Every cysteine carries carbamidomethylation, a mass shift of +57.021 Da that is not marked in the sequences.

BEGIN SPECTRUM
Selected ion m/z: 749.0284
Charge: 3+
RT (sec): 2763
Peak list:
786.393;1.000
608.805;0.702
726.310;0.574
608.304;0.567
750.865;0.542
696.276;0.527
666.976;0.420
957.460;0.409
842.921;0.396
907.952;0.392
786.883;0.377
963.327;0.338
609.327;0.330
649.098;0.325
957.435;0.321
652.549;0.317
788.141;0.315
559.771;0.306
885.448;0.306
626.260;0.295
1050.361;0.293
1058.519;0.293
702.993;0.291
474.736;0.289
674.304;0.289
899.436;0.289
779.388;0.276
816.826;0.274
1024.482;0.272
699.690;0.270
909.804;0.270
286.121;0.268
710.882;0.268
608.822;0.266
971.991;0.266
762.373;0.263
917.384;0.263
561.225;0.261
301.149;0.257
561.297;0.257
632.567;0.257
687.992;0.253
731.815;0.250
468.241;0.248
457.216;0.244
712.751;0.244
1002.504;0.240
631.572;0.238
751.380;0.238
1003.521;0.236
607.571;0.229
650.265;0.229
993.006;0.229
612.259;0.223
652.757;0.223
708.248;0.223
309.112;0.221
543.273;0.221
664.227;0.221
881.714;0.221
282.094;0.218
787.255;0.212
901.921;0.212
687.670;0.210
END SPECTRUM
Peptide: MTAQELAN[+0.9840]GIPDSGHLYASIR (confidence 0.85)
Molecular formula: C96H153N27O33S | Monoisotopic mass: 2244.0845 Da | Precursor error: -9.4 ppm | Backbone bonds with an ion: 8 of 20 | Measured neutral mass: 2244.063 Da
Fragment ions:
786.39: y15++
608.81: y11++ isotope
608.30: y11++
750.87: y14++
842.92: y16++
609.33: y5
559.77: y10++
674.30: b6
286.12: b3-H2O
917.38: b9
561.23: b5
1003.52: y9

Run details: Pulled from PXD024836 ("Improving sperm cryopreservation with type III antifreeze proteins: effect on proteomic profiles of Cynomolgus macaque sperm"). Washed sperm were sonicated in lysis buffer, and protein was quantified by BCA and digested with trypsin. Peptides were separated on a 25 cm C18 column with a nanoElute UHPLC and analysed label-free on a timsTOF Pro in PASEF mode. The protein sample was treated with trypsin for digestion. The mass spectrometer used for acquisition was timsTOF Pro.